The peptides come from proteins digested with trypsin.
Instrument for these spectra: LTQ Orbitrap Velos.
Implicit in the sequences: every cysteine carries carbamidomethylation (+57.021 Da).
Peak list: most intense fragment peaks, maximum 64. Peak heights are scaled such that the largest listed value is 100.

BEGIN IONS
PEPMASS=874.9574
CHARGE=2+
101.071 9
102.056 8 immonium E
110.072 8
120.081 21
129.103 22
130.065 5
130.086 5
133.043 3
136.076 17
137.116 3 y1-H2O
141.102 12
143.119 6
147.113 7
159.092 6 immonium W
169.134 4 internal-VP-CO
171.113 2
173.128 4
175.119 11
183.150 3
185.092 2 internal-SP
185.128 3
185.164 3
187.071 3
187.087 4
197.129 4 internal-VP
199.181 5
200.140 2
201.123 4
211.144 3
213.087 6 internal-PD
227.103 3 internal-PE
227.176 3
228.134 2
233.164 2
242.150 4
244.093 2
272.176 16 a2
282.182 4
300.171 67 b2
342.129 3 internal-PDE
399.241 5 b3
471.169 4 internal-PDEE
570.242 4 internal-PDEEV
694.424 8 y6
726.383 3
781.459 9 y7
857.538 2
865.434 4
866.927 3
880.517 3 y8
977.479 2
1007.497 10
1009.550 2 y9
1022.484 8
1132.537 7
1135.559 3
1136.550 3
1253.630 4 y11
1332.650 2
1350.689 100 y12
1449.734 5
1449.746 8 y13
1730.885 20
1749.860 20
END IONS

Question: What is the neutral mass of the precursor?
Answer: Using (m/z − 1.00728) × 2, the mass is 1747.900 Da.

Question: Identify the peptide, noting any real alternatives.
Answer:
- LWVPDEEVSPETLVK(+8), very likely

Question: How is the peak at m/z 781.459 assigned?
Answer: That peak, m/z 781.459, is y7: the last 7 residues (SPETLVK), charge 1+.

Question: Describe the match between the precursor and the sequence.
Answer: The computed m/z is 874.9635; the error is therefore -6.9 ppm.

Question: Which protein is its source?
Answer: Sister chromatid cohesion protein PDS5 homolog B (PDS5B, Q5F3U9), residues 811 to 825.

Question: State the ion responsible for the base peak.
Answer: At m/z 1350.689 the ion is y12, which denotes the last 12 residues (PDEEVSPETLVK), charge 1+.